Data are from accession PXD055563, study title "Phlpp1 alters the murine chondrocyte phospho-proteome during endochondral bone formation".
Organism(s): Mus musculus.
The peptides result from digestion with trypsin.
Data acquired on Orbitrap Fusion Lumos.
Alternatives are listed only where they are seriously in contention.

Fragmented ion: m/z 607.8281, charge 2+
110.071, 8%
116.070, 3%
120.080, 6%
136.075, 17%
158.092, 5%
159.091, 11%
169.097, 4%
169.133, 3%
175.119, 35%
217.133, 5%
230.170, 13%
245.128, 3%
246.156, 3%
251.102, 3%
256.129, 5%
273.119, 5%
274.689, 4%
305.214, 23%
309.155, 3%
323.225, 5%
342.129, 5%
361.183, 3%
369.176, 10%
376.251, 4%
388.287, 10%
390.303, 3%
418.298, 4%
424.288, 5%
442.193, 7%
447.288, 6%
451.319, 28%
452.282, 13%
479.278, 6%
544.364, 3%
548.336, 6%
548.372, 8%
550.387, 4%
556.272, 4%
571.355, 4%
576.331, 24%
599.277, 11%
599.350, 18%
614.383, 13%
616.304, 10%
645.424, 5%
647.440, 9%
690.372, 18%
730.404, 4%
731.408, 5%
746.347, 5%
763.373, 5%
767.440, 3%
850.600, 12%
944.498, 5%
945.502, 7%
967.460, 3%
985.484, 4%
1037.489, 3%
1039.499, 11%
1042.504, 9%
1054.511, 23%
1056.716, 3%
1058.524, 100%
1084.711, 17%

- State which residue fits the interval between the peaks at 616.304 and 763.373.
  Gap: 147.069 | Match: phenylalanine (F) | Residue mass: 147.068

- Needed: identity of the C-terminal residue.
  Arginine, symbol R.

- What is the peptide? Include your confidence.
  (+304.21)-FFPASADR
Certainty: 0.99
Close rivals: -

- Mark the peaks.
  120.080 = immonium F; 158.092 = y1-NH3; 175.119 = y1; 256.129 = internal-PAS; 273.119 = y2-NH3; 305.214 = tag ion; 361.183 = y3; 424.288 = a1; 442.193 = internal-PASAD; 452.282 = b1; 571.355 = a2; 599.277 = y6-NH3; 599.350 = b2; 616.304 = y6; 746.347 = y7-NH3; 763.373 = y7; 767.440 = b4

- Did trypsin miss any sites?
  Zero missed sites.

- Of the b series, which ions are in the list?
  b1, b2 and b4.

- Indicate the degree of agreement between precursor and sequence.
  By calculation the m/z is 607.8281, which means an error of 0.0 ppm.

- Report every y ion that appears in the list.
  y1, y3, y6 and y7.